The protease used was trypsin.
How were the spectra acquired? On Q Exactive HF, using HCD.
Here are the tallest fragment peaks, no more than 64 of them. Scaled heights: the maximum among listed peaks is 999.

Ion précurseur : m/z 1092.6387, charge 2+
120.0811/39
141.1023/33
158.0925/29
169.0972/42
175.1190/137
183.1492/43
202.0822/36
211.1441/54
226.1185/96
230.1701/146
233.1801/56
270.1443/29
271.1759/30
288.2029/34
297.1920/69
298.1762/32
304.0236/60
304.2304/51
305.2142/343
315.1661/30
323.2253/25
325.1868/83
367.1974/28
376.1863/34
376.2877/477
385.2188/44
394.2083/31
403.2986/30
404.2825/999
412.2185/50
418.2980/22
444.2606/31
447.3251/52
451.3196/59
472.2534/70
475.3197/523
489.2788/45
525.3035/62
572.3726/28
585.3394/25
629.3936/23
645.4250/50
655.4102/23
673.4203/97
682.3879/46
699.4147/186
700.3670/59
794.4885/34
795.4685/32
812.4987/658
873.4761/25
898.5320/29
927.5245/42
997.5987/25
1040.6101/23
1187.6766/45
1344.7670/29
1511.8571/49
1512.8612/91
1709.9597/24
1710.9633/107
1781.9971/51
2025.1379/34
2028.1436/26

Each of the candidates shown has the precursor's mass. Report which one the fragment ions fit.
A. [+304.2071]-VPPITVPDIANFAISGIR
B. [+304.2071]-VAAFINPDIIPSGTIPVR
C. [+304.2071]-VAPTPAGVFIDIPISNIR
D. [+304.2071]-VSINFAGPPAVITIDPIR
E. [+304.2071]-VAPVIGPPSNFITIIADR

Which one? C, [+304.2071]-VAPTPAGVFIDIPISNIR.

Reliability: almost certain, 99%
Fragment ions: 175.1190 (y1), 288.2029 (y2), 489.2788 (y4), 699.4147 (y6), 812.4987 (y7), 927.5245 (y8), 1040.6101 (y9), 1187.6766 (y10), 1511.8571 (y14), 1709.9597 (y16), 404.2825 (b1), 475.3197 (b2), 572.3726 (b3), 673.4203 (b4), 898.5320 (b7), 997.5987 (b8), 158.0925 (y1-NH3), 271.1759 (y2-NH3), 385.2188 (y3-NH3), 472.2534 (y4-NH3), 585.3394 (y5-NH3), 682.3879 (y6-NH3), 794.4885 (y7-H2O), 795.4685 (y7-NH3), 655.4102 (b4-H2O), 376.2877 (a1), 447.3251 (a2), 645.4250 (a4), 141.1023 (int. AP-CO), 169.0972 (int. AP), 183.1492 (int. IP-CO), 202.0822 (int. SN), 211.1441 (int. IP), 226.1185 (int. PAG), 270.1443 (int. APT), 298.1762 (int. PIS), 315.1661 (int. ISN), 325.1868 (int. PAGV), 367.1974 (int. APTP), 376.1863 (int. FID), 412.2185 (int. PISN), 525.3035 (int. PISNI), 120.0811 (imm. F), 305.2142 (tag ion)